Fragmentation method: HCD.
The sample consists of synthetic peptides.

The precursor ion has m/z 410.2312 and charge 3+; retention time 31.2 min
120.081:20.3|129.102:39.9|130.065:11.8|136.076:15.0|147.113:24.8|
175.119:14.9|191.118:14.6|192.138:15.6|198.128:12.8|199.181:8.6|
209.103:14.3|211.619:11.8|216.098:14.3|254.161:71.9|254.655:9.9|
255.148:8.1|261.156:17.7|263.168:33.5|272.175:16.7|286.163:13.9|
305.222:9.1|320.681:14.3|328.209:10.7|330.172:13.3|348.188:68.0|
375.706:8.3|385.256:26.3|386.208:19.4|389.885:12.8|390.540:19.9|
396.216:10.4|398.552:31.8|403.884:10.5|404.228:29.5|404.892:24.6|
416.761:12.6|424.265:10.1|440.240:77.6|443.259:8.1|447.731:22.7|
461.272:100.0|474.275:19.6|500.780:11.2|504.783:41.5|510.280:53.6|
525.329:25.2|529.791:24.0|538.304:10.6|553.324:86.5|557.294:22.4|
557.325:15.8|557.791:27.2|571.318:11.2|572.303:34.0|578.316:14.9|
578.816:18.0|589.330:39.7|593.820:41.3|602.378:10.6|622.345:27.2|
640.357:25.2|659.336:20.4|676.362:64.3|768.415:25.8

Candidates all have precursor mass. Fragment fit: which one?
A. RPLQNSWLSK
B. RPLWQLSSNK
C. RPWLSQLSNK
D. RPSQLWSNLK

C, namely RPWLSQLSNK. The matched b and y ions number 2 for A, 6 for B, 12 for C and 4 for D.

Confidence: secure, 99%
Assigned peaks:
147.11: y1
261.16: y2
348.19: y3
461.27: y4
589.33: y5
676.36: y6
254.16: b2
440.24: b3
553.32: b4
640.36: b5
320.68: b5(2+)
768.42: b6
129.10: y1-18
443.26: y4-18
571.32: y5-18
572.30: y5-17
286.16: y5-18(2+)
659.34: y6-17
211.62: b3-18(2+)
622.35: b5-18
375.71: b6-18(2+)
525.33: a4
404.23: prec-18(3+)
216.10: int. SQ